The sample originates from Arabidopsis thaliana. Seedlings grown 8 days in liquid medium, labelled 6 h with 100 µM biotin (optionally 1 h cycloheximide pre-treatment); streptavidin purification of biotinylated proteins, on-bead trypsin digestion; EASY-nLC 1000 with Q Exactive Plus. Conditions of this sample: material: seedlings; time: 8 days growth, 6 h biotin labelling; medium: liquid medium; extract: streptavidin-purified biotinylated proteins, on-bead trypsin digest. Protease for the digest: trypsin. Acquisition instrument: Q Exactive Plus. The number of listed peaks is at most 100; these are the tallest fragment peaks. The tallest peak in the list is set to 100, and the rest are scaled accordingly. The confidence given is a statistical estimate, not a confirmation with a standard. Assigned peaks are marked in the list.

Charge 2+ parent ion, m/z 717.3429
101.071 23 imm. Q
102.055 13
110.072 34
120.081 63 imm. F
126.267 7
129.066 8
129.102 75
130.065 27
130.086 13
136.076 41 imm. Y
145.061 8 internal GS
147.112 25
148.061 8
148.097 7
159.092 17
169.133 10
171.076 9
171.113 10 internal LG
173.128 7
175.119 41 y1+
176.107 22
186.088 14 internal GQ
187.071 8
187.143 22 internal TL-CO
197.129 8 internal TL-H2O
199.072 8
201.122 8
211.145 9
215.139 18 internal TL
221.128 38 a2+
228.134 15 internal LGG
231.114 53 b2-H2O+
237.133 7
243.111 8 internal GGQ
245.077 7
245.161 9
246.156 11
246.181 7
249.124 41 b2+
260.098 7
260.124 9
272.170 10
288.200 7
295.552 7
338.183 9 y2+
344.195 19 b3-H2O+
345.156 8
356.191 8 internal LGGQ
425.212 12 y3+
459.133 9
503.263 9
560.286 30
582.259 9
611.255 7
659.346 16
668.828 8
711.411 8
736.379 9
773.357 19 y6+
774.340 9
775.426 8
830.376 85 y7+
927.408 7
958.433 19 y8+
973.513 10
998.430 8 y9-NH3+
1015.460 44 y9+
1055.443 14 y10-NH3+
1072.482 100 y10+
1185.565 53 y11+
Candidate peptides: {"FTLGGQGSNFSYR": "99%"}
Molecular formula: C64H92N18O20
Theoretical neutral mass: 1432.6735 Da
Precursor mass error: -1.6 ppm
Backbone bonds with an ion: 9 of 12
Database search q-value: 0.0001
Neutral mass: 1432.671 Da